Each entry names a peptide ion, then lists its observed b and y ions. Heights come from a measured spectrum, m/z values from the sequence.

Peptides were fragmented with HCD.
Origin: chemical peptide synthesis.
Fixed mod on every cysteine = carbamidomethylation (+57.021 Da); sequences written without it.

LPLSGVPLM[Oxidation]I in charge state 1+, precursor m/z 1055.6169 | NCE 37
211.144 999 b2
279.137 819 y2
324.228 90 b3
392.221 170 y3
411.260 60 b4
468.282 160 b5
489.274 500 y4
567.350 110 b6
588.343 20 y5
664.403 20 b7

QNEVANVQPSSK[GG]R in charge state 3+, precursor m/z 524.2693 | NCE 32
175.119 30 y1
243.109 10 b2
344.690 110 y5++
372.151 40 b3
471.220 60 b4
504.289 40 y3
542.257 60 b5
591.321 90 y4
656.300 180 b6
688.374 999 y5
755.368 30 b7
816.432 60 y6

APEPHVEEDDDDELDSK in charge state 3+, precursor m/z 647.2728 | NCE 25
147.113 48 y1
169.097 333 b2
234.145 571 y2
298.140 238 b3
316.164 48 b6++
349.172 190 y3
380.685 238 b7++
445.206 190 b8++
462.256 238 y4
502.720 285 b9++
532.251 190 b5
560.233 238 b10++
591.298 238 y5
617.747 285 b11++
631.320 143 b6
655.249 48 y11++
675.260 238 b12++
704.784 95 y12++
706.325 333 y6
739.781 143 b13++
760.362 95 b7
773.313 285 y13++
821.352 285 y7
821.839 999 y14++
853.837 143 b15++
886.361 523 y15++
889.405 48 b8
934.887 714 y16++
936.379 238 y8
1051.406 190 y9
1180.449 190 y10
1309.491 95 y11

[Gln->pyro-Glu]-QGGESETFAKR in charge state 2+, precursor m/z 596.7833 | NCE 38
169.061 200 b2
175.119 589 y1
226.082 40 b3
303.214 230 y2
311.687 100 y5++
355.125 250 b4
374.251 509 y3
376.208 30 y6++
419.725 140 y7++
442.157 150 b5
484.246 10 y8++
512.757 30 y9++
521.319 589 y4
541.267 20 y10++
571.199 20 b6
622.367 999 y5
672.247 30 b7
751.410 430 y6
838.442 549 y7
967.484 20 y8

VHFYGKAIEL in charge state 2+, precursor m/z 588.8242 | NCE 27
132.102 50 y1
237.135 999 b2
261.145 60 y2
374.229 20 y3
384.203 310 b3
402.214 40 b7++
445.266 50 y4
458.756 70 b8++
523.277 130 b9++
539.290 689 y9++
547.266 50 b4
604.288 30 b5
630.382 130 y6
732.383 50 b6
793.445 220 y7
803.420 110 b7
916.504 150 b8
940.514 599 y8
1045.547 40 b9
1077.573 10 y9

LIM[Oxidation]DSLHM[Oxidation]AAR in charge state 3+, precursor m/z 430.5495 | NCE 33
175.119 649 y1
227.175 400 b2
246.156 275 y2
301.147 599 y5++
317.193 624 y3
357.689 175 y6++
374.211 100 b3
401.205 375 y7++
458.719 575 y8++
464.229 749 y4
487.228 150 b8++
532.237 999 y9++
558.265 25 b10++
576.270 25 b5
588.779 200 y10++
601.287 874 y5
714.372 225 y6
801.404 225 y7
916.431 275 y8

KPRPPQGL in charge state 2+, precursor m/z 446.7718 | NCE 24
132.102 20 y1
189.123 90 y2
226.155 40 b2
352.714 170 b6++
381.224 90 b7++
382.256 70 b3
382.724 180 y7++
511.287 130 y5
667.389 100 y6
704.420 100 b6
761.442 20 b7
764.441 999 y7

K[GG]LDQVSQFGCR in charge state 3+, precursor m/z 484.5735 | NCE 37
175.119 200 y1
236.132 20 b3++
270.123 30 y4++
300.161 10 b4++
335.150 60 y2
356.229 150 b2
392.171 659 y3
471.256 170 b3
539.240 999 y4
599.315 500 b4
667.298 400 y5
698.383 120 b5
754.330 529 y6
785.415 20 b6
853.398 40 y7

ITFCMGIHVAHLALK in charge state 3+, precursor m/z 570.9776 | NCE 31
147.113 150 y1
215.139 280 b2
260.197 120 y2
331.234 100 y3
444.318 80 y4
444.774 50 y8++
529.827 70 y10++
581.377 30 y5
595.347 170 y11++
634.307 70 b11++
652.414 120 y6
675.363 609 y12++
726.368 40 b13++
748.897 999 y13++
751.482 120 y7
799.421 809 y14++
888.541 260 y8
1058.647 140 y10
1189.687 40 y11

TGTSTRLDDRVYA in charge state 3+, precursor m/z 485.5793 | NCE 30
159.076 180 b2
253.118 40 y2
260.124 20 b3
504.267 20 y8++
508.288 60 y4
552.276 20 b10++
554.791 140 y9++
598.307 490 y10++
604.305 10 b6
623.315 120 y5
648.831 829 y11++
677.341 999 y12++
738.342 20 y6
851.426 20 y7

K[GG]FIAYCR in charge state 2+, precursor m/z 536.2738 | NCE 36
175.119 120 y1
335.150 100 y2
390.214 70 b2
498.213 200 y3
503.298 80 b3
569.250 669 y4
574.335 10 b4
682.334 999 y5
829.403 529 y6

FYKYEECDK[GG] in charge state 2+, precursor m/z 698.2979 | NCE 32
261.156 999 y1
311.139 310 b2
376.183 509 y2
479.185 170 y6++
536.213 310 y3
602.297 539 b4
665.256 240 y4
731.340 280 b5
860.383 300 b6
957.362 380 y6
1085.457 839 y7
1135.440 350 b8
1248.520 180 y8